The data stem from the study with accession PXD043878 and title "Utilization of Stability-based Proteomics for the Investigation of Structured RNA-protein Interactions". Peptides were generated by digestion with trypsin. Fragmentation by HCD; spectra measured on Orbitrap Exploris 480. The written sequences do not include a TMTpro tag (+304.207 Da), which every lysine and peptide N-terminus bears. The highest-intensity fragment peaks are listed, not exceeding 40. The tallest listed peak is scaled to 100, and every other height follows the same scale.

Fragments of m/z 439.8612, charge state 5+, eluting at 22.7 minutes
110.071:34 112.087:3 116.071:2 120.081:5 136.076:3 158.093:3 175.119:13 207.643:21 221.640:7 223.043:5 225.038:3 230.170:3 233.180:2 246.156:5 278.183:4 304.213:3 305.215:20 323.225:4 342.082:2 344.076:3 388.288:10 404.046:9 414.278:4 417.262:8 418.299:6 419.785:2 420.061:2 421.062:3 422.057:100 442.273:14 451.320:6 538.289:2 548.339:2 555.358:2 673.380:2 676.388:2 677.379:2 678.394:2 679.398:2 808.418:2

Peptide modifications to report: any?
No.

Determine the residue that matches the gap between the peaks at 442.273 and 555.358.
Gap: 113.085 | Match: leucine or isoleucine (L/I) | Residue mass: 113.084

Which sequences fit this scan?
HLMEKDPEKR
Est. probability: 99%

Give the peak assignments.
imm. H 110.071, cleaved tag 305.215, b1 442.273, y1 175.119, y4²⁺ 417.262, b1²⁺ 221.640, y3³⁺ 246.156, b2²⁺ 278.183, a1 414.278, y1-NH3 158.093, imm. R-NH3 112.087, y2²⁺ 304.213, EKD internal 677.379, b6-NH3²⁺ 673.380, b2 555.358, MEKD internal 808.418

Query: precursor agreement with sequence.
Theoretical m/z 439.8616; mass error -0.8 ppm.

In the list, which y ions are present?
y1, y2, y3 and y4.

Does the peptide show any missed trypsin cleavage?
Uncut after K5 and K9; total 2.

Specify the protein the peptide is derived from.
Calcium/calmodulin-dependent protein kinase type 1 (CAMK1, Q14012), residues 255 to 264.